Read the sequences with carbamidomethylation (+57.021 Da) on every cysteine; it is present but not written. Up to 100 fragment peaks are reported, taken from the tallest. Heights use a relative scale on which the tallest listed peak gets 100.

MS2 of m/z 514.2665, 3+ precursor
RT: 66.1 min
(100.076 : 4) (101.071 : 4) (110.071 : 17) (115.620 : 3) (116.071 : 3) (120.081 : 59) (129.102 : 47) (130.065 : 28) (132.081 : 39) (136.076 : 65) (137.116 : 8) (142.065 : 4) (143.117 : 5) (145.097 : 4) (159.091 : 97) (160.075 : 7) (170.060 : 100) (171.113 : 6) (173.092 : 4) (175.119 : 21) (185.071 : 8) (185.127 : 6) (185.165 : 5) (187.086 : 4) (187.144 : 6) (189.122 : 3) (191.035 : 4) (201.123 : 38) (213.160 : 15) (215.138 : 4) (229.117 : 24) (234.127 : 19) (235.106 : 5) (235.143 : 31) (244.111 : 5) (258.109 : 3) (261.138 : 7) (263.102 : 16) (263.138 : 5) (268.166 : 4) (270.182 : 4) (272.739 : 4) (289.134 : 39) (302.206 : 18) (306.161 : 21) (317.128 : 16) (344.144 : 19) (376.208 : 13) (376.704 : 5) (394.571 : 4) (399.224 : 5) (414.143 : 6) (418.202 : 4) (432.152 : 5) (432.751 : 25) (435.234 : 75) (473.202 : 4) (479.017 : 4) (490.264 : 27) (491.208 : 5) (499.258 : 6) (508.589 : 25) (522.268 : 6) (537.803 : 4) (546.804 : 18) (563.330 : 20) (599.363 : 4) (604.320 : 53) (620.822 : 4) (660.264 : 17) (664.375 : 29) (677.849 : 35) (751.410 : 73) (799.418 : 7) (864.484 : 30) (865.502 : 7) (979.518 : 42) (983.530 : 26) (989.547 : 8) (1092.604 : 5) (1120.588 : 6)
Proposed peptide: WFDLDLSTKPYR
Match confidence: secure
Modifications: none
Monoisotopic mass: 1539.7722 Da
Matched intensity: 57%
Protein: Ribosome biogenesis protein BOP1 (BOP1, Q14137)
Location: 646-657
Precursor neutral mass: 1539.778 Da
Peak identities: 159.091: imm. W | 435.234: y3 | 751.410: y6 | 136.076: imm. Y | 120.081: imm. F | 604.320: y10²⁺ | 979.518: y8 | 201.123: int(LS) | 677.849: y11²⁺ | 864.484: y7 | 664.375: y5 | 490.264: y8²⁺ | 432.751: y7²⁺ | 508.589: p-NH3³⁺ | 229.117: int(DL) | 306.161: a2 | 175.119: y1 | 563.330: y4 | 344.144: int(DLD) | 546.804: y9²⁺ | 263.102: int(FD) | 376.208: y6²⁺ | 1092.604: y9 | 235.106: int(FD-CO) | 537.803: y9-H2O²⁺ | 418.202: y3-NH3

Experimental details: The sample comes from Homo sapiens. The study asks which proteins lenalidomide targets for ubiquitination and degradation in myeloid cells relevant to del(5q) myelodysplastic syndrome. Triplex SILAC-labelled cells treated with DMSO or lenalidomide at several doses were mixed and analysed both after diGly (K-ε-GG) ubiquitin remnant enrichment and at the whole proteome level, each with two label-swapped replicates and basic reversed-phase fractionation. Sample details: extract: diGly (K-epsilon-GG) ubiquitin remnant enrichment; method: triplex SILAC (light/medium/heavy), basic reversed-phase fractionation, Q Exactive; silac mix: light lenalidomide 1 uM, medium lenalidomide 0.1 uM, heavy DMSO; fraction: 2. Ions fragmented via HCD.